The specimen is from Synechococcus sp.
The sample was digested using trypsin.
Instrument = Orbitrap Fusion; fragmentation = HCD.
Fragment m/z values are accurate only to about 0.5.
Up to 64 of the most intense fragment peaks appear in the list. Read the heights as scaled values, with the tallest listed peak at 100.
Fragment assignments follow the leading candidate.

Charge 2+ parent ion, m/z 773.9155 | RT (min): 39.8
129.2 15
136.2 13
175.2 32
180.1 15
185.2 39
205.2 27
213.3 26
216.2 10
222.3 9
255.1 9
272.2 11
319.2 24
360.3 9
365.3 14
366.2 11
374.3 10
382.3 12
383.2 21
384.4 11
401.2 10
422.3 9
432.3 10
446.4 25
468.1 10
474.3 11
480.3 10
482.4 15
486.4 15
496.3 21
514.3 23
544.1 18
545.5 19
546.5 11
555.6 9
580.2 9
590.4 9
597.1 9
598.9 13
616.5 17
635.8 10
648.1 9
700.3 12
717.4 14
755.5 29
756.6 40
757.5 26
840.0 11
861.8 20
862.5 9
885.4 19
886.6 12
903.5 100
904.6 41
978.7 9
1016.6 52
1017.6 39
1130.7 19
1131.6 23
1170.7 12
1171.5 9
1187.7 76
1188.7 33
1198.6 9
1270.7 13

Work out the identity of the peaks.
175.2 = y1; 185.2 = a2; 213.3 = b2; 360.3 = b3; 446.4 = y4; 514.3 = b5-NH3; 545.5 = y5; 616.5 = y6; 717.4 = y7; 755.5 = b7-H2O; 903.5 = y9; 904.6 = y9 iso1; 1016.6 = y10; 1017.6 = y10 iso1; 1130.7 = y11; 1170.7 = y12-NH3; 1171.5 = y12-NH3 iso1; 1187.7 = y12; 1188.7 = y12 iso1

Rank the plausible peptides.
VLM[Oxidation]GNLEGTAVTAVR
Confidence: 0.99
Alternative assignments: none

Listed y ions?
y1, y4, y5, y6, y7, y9, y10, y11 and y12.

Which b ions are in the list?
b2 and b3.

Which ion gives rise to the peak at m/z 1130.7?
m/z 1130.7 = y11; the last 11 residues (NLEGTAVTAVR), charge 1+.